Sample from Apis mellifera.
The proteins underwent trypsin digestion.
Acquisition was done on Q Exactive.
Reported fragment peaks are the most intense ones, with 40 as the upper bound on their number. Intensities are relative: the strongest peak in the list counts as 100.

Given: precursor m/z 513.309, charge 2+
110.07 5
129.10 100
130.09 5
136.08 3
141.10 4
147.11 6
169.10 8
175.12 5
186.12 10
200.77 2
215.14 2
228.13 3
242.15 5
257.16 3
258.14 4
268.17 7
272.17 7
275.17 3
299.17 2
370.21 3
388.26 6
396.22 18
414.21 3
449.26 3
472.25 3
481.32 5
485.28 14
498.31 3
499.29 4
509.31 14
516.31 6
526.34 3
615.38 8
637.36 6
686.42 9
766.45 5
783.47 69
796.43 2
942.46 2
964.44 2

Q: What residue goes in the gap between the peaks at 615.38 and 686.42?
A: A difference of 71.04 is observed; it matches alanine (A), residue mass 71.04.

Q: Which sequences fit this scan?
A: GGKPAVQLQK
Confidence: 0.99

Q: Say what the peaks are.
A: 129.10 is y1-H2O; 130.09 is y1-NH3; 147.11 is y1; 257.16 is y2-H2O; 258.14 is y2-NH3; 268.17 is internal PAV; 275.17 is y2; 299.17 is internal AVQ; 370.21 is internal QLQ; 388.26 is y3; 396.22 is internal PAVQ; 498.31 is y4-H2O; 499.29 is y4-NH3; 509.31 is internal PAVQL; 516.31 is y4; 615.38 is y5; 637.36 is internal PAVQLQ; 686.42 is y6; 766.45 is y7-NH3; 783.47 is y7

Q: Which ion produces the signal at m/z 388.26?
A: m/z 388.26, ion y3, the last 3 residues (LQK), charge 1+.

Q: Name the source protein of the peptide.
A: 60S ribosomal protein L23a (409637, A0A7M7R3T9), residues 96 to 105.

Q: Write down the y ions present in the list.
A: y1, y2, y3, y4, y5, y6 and y7.